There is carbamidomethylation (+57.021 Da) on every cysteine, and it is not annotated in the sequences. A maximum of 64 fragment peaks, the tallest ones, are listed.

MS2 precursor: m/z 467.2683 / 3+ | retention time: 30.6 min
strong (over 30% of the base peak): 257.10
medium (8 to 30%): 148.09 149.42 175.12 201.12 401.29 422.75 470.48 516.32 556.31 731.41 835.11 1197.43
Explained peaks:
| m/z | ion |
|---|---|
| 175.12 | y1 +R |
| 401.29 | y3 +LL |
| 516.32 | y4 +D |
| 731.41 | y6 +TN |
| 422.75 | y7^2+ +I |
| 556.31 | b6 |
Likeliest peptide: KAVDAAITNDLLR (90%)
Modified residues: none | Precursor error: -0.0 ppm | Cleavages seen: 5 of 12 | Measured neutral mass: 1398.783 Da | Residues whose order the peaks leave open: K1-A6, T8-N9

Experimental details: Sample conditions: organism: Plasmodium falciparum. The peptides come from proteins digested with trypsin. The experiment used HCD for fragmentation.